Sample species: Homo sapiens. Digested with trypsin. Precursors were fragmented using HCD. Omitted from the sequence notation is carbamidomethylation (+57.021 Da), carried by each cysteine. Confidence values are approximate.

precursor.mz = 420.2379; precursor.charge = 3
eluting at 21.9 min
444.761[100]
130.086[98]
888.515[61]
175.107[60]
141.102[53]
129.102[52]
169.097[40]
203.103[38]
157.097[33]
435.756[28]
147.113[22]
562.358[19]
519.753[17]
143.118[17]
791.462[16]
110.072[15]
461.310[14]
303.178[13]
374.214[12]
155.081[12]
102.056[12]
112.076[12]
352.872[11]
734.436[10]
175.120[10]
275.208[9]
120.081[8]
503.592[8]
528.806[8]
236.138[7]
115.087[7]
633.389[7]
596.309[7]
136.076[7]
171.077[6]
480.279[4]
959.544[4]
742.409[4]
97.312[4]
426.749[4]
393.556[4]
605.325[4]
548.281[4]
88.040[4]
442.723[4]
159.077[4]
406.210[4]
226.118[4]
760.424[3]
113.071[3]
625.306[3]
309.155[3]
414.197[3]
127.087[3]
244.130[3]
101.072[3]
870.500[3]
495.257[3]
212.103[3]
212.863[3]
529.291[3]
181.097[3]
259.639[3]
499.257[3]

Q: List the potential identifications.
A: TTPAPGTATSVKK (very high)

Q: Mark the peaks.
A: y9++ (444.76), y1-NH3 (130.09), y9 (888.52), a2 (175.11), int. PA-CO (141.10), y1-H2O (129.10), int. PA (169.10), b2 (203.10), y9-H2O++ (435.76), y1 (147.11), y5 (562.36), y8 (791.46), y4 (461.31), int. PG (155.08), y11+++ (352.87), y7 (734.44), y2 (275.21), y11++ (528.81), y6 (633.39), y10++ (480.28), y10 (959.54), int. GT (159.08), int. APG (226.12), int. PG-CO (127.09), y9-H2O (870.50), int. PAPGTA (495.26)